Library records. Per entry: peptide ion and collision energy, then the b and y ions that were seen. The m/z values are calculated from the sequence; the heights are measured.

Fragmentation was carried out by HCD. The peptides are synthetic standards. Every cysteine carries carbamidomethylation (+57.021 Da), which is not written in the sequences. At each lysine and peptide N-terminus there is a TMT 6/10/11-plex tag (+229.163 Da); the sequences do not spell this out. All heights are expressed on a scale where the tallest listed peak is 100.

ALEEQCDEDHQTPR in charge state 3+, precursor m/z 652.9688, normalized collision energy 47
- 175.119;53 <y1>
- 272.172;42 <y2>
- 301.207;82 <b1>
- 319.672;10 <y5²⁺>
- 373.219;16 <y3>
- 414.291;73 <b2>
- 501.278;28 <y4>
- 543.334;100 <b3>
- 638.337;38 <y5>
- 672.377;41 <b4>
- 753.364;5 <y6>
- 800.435;11 <b5>
- 882.406;6 <y7>

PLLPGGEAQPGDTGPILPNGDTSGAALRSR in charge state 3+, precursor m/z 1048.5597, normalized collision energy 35
- 175.119;8 <y1>
- 327.223;1 <b1>
- 365.720;2 <y7²⁺>
- 409.236;3 <y8²⁺>
- 440.307;58 <b2>
- 459.759;67 <y9²⁺>
- 531.336;1 <y4>
- 545.784;3 <y11²⁺>
- 553.391;94 <b3>
- 602.373;2 <y5>
- 651.331;25 <y13²⁺>
- 673.410;1 <y6>
- 707.465;4 <b5>
- 707.873;10 <y14²⁺>
- 730.432;2 <y7>
- 764.487;4 <b6>
- 812.942;9 <y16²⁺>
- 817.464;2 <y8>
- 841.453;10 <y17²⁺>
- 891.977;100 <y18²⁺>
- 893.529;17 <b7>
- 918.512;26 <y9>
- 949.490;2 <y19²⁺>
- 964.567;14 <b8>
- 1026.527;24 <y21²⁺>
- 1033.538;3 <y10>
- 1090.560;4 <y11>
- 1092.625;61 <b9>
- 1126.075;14 <y23²⁺>
- 1190.596;2 <y24²⁺>
- 1204.603;4 <y12>
- 1219.107;3 <y25²⁺>
- 1246.699;3 <b11>
- 1247.618;5 <y26²⁺>
- 1296.144;84 <y27²⁺>
- 1301.656;25 <y13>
- 1352.686;10 <y28²⁺>
- 1361.726;24 <b12>
- 1409.228;3 <y29²⁺>
- 1414.740;4 <y14>
- 1441.764;1 <b28²⁺>
- 1462.774;3 <b13>
- 1485.280;6 <b29²⁺>
- 1519.795;6 <b14>
- 1624.877;1 <y16>
- 1681.898;1 <y17>
- 1729.932;1 <b16>
- 1782.946;6 <y18>
- 1843.016;2 <b17>

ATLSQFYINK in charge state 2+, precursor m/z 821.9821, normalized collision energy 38
- 301.207;79 <b1>
- 376.276;76 <y1>
- 402.255;100 <b2>
- 490.319;98 <y2>
- 515.339;57 <b3>
- 602.371;53 <b4>
- 603.403;58 <y3>
- 730.430;66 <b5>
- 766.466;46 <y4>
- 877.498;52 <b6>
- 913.534;32 <y5>
- 1040.561;38 <b7>
- 1041.593;31 <y6>
- 1128.625;23 <y7>
- 1153.646;17 <b8>
- 1241.709;7 <y8>
- 1267.688;6 <b9>
- 1342.757;8 <y9>

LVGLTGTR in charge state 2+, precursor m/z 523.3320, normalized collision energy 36
- 175.119;100 <y1>
- 276.167;2 <y2>
- 333.188;5 <y3>
- 343.254;52 <b1>
- 434.236;6 <y4>
- 442.323;23 <b2>
- 499.344;36 <b3>
- 547.320;6 <y5>
- 604.341;33 <y6>
- 612.428;42 <b4>
- 703.410;58 <y7>
- 713.476;24 <b5>
- 770.497;26 <b6>

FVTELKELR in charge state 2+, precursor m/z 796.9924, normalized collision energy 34
- 175.119;64 <y1>
- 288.203;100 <y2>
- 377.239;75 <b1>
- 417.246;10 <y3>
- 444.297;13 <y5²⁺>
- 476.307;39 <b2>
- 559.343;7 <y7²⁺>
- 577.355;7 <b3>
- 588.873;8 <b6²⁺>
- 608.877;9 <y8²⁺>
- 653.395;25 <b7²⁺>
- 706.397;32 <b4>
- 709.937;30 <b8²⁺>
- 819.481;12 <b5>
- 887.588;30 <y5>
- 1016.630;8 <y6>
- 1117.678;29 <y7>
- 1176.739;8 <b6>
- 1216.746;31 <y8>
- 1305.782;17 <b7>
- 1418.866;13 <b8>

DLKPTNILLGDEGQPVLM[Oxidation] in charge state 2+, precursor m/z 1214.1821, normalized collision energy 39
- 166.053;50 <y1>
- 279.137;100 <y2>
- 345.197;30 <b1>
- 378.206;5 <y3>
- 458.281;13 <b2>
- 475.258;54 <y4>
- 603.317;1 <y5>
- 733.971;34 <b9²⁺>
- 762.482;10 <b10²⁺>
- 815.539;68 <b3>
- 819.995;44 <b11²⁺>
- 884.516;14 <b12²⁺>
- 913.027;11 <b13²⁺>
- 977.057;11 <b14²⁺>
- 1013.640;4 <b5>
- 1127.682;33 <b6>
- 1240.767;19 <b7>
- 1353.851;14 <b8>
- 1466.935;6 <b9>
- 1523.956;2 <b10>
- 1638.983;4 <b11>
- 1768.026;1 <b12>
- 1825.047;1 <b13>
- 1953.106;1 <b14>

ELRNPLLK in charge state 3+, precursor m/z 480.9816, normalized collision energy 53
- 314.703;15 <b3²⁺>
- 359.213;100 <b1>
- 371.724;3 <b4²⁺>
- 376.276;38 <y1>
- 420.250;2 <b5²⁺>
- 472.297;33 <b2>
- 602.444;5 <y3>
- 628.398;3 <b3>
- 699.497;3 <y4>
- 742.441;1 <b4>

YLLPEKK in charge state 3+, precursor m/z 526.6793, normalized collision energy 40
- 367.270;20 <y2²⁺>
- 376.276;33 <y1>
- 393.234;78 <b1>
- 431.792;4 <y3²⁺>
- 480.318;100 <y4²⁺>
- 506.318;88 <b2>
- 536.860;41 <y5²⁺>
- 593.402;25 <y6²⁺>
- 601.881;4 <b6²⁺>
- 619.402;73 <b3>
- 716.454;2 <b4>
- 733.534;8 <y2>
- 845.497;9 <b5>
- 862.576;7 <y3>
- 959.629;74 <y4>
- 1072.713;10 <y5>
- 1185.797;2 <y6>